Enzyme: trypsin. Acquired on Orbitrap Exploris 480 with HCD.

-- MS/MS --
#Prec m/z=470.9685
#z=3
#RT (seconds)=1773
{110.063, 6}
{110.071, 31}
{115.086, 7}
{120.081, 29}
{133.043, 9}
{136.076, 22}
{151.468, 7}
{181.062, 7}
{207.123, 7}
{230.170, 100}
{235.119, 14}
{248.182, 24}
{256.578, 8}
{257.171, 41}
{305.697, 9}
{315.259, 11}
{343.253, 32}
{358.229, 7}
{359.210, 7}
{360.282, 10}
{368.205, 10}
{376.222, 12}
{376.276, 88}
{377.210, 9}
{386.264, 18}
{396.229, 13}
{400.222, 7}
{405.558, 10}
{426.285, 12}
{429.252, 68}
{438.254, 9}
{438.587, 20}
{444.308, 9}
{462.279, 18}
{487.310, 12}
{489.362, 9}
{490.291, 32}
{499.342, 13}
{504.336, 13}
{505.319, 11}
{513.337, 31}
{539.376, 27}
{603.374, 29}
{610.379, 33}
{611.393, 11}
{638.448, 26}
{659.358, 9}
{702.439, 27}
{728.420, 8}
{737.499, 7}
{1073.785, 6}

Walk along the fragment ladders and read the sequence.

Precursor (3+) at m/z 470.9685: neutral mass 1409.884 Da.

y series, reading in from the C-terminus, initial value water plus a proton (19.018):
y1 376.276: +357.258 = K(+229.16)
y2 513.337: +137.061 = H
y3 610.379: +97.042 = P
From the final y ion to the full peptide (MH+): 800.51 = a stretch that the mass alone does not identify

In the b series, reading runs from the N-terminus and begins at a proton (1.007):
b1 377.210: +376.203 = M(+15.99) with the terminal +229.16
b2 490.291: +113.081 = L/I
b3 603.374: +113.083 = L/I
b4 702.439: +99.065 = V

Joining the ladders at b 702.439 and y 610.379: 99.08 = V

Peptide: (tmt)-M(ox)LIVVPHK(tmt) | calculated mass: 1409.883 Da. The steps do not tell L from I, so the letters chosen there are not shown by the ladders.

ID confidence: 99%
Peak assignments:
m/z 110.071: imm H
m/z 230.170: intact tag
m/z 257.171: y_2++
m/z 305.697: y_3++
m/z 376.276: y_1
m/z 377.210: b_1
m/z 490.291: b_2
m/z 513.337: y_2
m/z 539.376: b_3-CH4SO
m/z 603.374: b_3
m/z 610.379: y_3
m/z 638.448: b_4-CH4SO
m/z 702.439: b_4